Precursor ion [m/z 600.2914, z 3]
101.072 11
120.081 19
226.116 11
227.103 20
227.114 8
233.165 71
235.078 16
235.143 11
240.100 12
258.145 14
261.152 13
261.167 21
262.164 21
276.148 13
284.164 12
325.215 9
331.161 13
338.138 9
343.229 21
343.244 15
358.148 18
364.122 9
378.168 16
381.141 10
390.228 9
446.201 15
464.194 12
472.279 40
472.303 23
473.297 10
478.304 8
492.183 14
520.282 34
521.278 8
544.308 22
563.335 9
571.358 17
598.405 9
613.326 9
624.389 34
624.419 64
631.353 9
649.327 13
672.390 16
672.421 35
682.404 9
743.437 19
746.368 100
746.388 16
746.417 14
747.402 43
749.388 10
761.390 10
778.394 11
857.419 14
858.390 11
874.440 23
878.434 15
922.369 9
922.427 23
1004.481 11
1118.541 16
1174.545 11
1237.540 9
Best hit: FLTTVSM(+15.99)EQPEMLEK
Estimated confidence: 90%
Other candidates: none
Precursor error: -0.3 ppm
Bond coverage: 5 of 14
Protein match: Glutathione S-transferase kappa 1 (Gstk1, Q9DCM2)
Location: 102-116
Observed mass: 1797.852 Da
Peak assignments:
y4	520.282
y5	649.327
y6	746.368
y7	874.440
y10	1237.540
y2-H2O	258.145
y7-NH3	857.419
b5-H2O	544.308
b6-H2O	631.353
b7-H2O	778.394
a2	233.165
int(SM(+15.99)E)	364.122
imm Q	101.072
imm F	120.081

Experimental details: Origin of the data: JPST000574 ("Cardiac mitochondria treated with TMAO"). Derived from Mus musculus. Experimental condition: run type: fraction series; material: cardiac mitochondria; extract: SDS-PAGE in-gel tryptic digest. Enzyme used for proteolysis: trypsin. Instrument = TripleTOF 5600.